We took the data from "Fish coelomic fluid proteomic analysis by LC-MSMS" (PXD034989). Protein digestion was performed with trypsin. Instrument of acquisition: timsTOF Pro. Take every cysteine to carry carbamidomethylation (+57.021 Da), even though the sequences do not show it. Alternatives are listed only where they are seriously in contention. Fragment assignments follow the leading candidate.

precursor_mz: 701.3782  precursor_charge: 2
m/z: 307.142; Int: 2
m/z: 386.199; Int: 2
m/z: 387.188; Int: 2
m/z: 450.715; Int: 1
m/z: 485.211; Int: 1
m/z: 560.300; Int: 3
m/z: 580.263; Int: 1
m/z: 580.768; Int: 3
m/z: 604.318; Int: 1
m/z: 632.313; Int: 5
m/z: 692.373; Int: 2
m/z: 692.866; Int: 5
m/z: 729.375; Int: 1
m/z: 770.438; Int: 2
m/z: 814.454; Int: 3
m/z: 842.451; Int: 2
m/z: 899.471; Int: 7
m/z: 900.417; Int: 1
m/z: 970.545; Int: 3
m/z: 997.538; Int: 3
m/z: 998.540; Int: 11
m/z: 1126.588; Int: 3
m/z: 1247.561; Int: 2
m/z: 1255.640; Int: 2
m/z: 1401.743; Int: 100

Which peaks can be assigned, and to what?
560.300 y5; 770.438 y7 +PL; 632.313 b5; 842.451 b7 +PL; 899.471 b8 +G; 998.540 b9 +V; 1126.588 b10 +Q; 1255.640 b11 +E; 386.199 y3-H2O; 387.188 y3-NH3; 604.318 a5; 814.454 a7; 970.545 a9; 692.373 precursor-H2O(2+); 692.866 precursor-NH3(2+); 1401.743 precursor

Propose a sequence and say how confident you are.
RFAQEPLGVQEK (almost certain)

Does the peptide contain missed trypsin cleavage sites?
Count: 1. Location: after R1.

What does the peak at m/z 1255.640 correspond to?
It is b11 at m/z 1255.640: the first 11 residues (RFAQEPLGVQE), charge 1+.

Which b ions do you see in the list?
b5, b7, b8, b9, b10 and b11.